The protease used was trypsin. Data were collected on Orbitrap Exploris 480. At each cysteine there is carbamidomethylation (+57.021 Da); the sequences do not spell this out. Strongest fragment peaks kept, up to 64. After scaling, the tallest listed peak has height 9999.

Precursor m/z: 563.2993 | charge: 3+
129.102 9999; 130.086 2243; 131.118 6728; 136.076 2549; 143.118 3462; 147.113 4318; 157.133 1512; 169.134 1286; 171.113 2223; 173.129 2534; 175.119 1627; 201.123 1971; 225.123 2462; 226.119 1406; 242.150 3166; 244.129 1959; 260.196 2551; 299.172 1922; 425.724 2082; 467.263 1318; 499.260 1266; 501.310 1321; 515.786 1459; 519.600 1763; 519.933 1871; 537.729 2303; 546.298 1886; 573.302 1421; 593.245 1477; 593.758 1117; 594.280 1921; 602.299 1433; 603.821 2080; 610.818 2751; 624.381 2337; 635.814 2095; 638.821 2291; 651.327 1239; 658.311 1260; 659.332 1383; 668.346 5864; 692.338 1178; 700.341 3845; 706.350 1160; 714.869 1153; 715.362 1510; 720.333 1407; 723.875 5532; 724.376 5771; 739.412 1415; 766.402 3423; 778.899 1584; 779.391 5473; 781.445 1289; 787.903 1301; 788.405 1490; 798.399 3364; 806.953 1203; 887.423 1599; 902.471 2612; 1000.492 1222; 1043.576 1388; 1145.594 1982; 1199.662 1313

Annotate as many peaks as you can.
y1+ (147.113) | y2+ (260.196) | y5+ (624.381) | y6+ (739.412) | y7+ (902.471) | y8++ (515.786) | y9+ (1145.594) | y9++ (573.302) | y10++ (638.821) | y12++ (723.875) | y13++ (787.903) | b2+ (242.150) | b3+ (299.172) | y1-H2O+ (129.102) | y1-NH3+ (130.086) | y12-H2O++ (714.869) | y12-NH3++ (715.362) | y13-H2O++ (778.899) | y13-NH3++ (779.391) | b2-NH3+ (225.123) | immonium Y (136.076) | y12++ iso1 (724.376) | y13++ iso1 (788.405)

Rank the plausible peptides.
IQGLMDKYDHNLLK
Chance of being right: 0.99

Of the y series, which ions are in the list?
y1, y2, y5, y6, y7, y8, y9, y10, y12 and y13.

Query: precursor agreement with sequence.
The theoretical m/z is 563.2994, which gives an error of -0.2 ppm.